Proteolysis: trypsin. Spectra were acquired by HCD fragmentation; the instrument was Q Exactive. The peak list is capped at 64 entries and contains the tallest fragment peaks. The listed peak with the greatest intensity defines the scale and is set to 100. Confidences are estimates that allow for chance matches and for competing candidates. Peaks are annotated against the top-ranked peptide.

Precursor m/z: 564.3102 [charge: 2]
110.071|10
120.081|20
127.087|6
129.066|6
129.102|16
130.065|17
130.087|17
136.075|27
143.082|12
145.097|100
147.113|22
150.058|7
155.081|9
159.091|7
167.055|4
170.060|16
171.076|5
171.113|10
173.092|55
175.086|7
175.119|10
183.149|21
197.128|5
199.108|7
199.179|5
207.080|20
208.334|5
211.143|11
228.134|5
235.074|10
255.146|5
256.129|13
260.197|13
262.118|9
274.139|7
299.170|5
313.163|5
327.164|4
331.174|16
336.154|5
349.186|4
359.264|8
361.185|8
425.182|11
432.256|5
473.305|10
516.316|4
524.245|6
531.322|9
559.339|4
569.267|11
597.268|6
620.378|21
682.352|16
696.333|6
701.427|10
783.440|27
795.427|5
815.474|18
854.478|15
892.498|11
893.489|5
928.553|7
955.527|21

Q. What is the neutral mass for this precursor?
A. That works out to 1126.606 Da: (m/z − 1.00728) × 2.

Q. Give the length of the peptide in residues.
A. 10 residues.

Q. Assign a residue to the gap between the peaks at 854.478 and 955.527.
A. The peaks are 101.049 apart, matching threonine (T) with residue mass 101.048.

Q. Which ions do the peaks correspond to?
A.
| m/z | ion |
|---|---|
| 147.113 | y1 +K |
| 260.197 | y2 +L |
| 359.264 | y3 +V |
| 473.305 | y4 +N |
| 620.378 | y5 +F |
| 783.440 | y6 +Y |
| 854.478 | y7 +A |
| 955.527 | y8 +T |
| 173.092 | b2 +TA |
| 274.139 | b3 +T |
| 129.102 | y1-H2O |
| 130.087 | y1-NH3 |
| 155.081 | b2-H2O |
| 256.129 | b3-H2O |
| 327.164 | b4-H2O |
| 145.097 | a2 |
| 262.118 | internal-FN |
| 336.154 | internal-TAY |
| 361.185 | internal-FNV |
| 425.182 | internal-YFN |
| 120.081 | immonium F |
| 136.075 | immonium Y |

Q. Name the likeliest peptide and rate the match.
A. TATAYFNVLK
Confidence: very high

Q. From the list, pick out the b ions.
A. b2 and b3.

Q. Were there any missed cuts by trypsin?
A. There are none.

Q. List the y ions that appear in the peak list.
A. y1, y2, y3, y4, y5, y6, y7 and y8.